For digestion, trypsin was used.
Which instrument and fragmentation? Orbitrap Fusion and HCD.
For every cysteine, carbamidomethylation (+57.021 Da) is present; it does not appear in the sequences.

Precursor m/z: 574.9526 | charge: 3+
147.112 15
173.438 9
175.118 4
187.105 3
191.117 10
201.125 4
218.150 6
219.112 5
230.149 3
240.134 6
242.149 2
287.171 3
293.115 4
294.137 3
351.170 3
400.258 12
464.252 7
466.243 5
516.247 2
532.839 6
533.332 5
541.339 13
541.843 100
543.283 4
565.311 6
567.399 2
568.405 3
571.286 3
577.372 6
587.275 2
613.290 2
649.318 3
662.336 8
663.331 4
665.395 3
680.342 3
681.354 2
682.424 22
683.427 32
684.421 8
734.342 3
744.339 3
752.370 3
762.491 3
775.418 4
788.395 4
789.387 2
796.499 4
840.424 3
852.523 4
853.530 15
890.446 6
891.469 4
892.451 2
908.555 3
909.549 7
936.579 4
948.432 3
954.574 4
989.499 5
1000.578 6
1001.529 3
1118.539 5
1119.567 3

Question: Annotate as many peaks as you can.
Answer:
- y(1) +K, 147.11
- y(2) +A, 218.15
- y(6), 662.34
- y(7) +L, 775.42
- y(8) +D, 890.45
- y(14)++, 788.40
- b(2) +FA, 219.11
- b(6), 734.34
- b(8) +VD, 948.43
- y(2)-NH3, 201.13
- b(5)-H2O, 587.28
- b(13)-H2O++, 744.34
- a(2), 191.12

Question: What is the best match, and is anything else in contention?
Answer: FAEEKEVDLSDEIAK (prob. 99%)

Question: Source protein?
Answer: Acetyl-coenzyme A carboxylase carboxyl transferase subunit alpha (accA, Q8RG99), residues 20 to 34.

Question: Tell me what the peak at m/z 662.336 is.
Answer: Identity of m/z 662.336: y(6) - the last 6 residues (SDEIAK), charge 1+.

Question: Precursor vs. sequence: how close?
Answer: Calculated m/z: 574.9526; error: 0.0 ppm.